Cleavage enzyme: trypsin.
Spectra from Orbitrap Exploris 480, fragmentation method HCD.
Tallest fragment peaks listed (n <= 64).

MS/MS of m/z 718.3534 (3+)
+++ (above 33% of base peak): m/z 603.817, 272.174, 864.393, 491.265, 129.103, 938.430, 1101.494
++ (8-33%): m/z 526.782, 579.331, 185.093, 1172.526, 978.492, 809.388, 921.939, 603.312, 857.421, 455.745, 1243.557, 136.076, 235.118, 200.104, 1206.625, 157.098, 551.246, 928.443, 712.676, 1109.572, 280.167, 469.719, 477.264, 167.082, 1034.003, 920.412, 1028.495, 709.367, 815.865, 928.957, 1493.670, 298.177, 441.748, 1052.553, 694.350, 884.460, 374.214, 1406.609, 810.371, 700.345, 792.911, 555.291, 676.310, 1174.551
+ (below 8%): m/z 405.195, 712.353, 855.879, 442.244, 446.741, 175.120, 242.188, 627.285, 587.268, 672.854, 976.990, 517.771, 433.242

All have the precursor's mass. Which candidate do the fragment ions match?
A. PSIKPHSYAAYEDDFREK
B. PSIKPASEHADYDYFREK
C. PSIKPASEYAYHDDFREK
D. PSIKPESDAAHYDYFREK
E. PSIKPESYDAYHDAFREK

Answer: A
Matched b and y ion counts: 23 for A, 8 for B, 10 for C, 8 for D and 7 for E.

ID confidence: 99%
Explained peaks: y1-18 at 129.103 | imm(Y) at 136.076 | a2 at 157.098 | b2-18 at 167.082 | b2 at 185.093 | int PH at 235.118 | int IK at 242.188 | b3-18 at 280.167 | b3 at 298.177 | b7^2+ at 374.214 | y6^2+ at 405.195 | b8-18^2+ at 446.741 | b8^2+ at 455.745 | y7^2+ at 469.719 | b9^2+ at 491.265 | b10-18^2+ at 517.771 | b10^2+ at 526.782 | y8^2+ at 551.246 | y4 at 579.331 | y5 at 694.350 | parent-18^3+ at 712.353 | parent-17^3+ at 712.676 | y6 at 809.388 | y13^2+ at 815.865 | y14-17^2+ at 855.879 | y14^2+ at 864.393 | y7-18 at 920.412 | y15^2+ at 928.443 | y7 at 938.430 | y17^2+ at 1028.495 | b10 at 1052.553 | y8 at 1101.494 | y9 at 1172.526 | y10 at 1243.557 | y11 at 1406.609 | y12 at 1493.670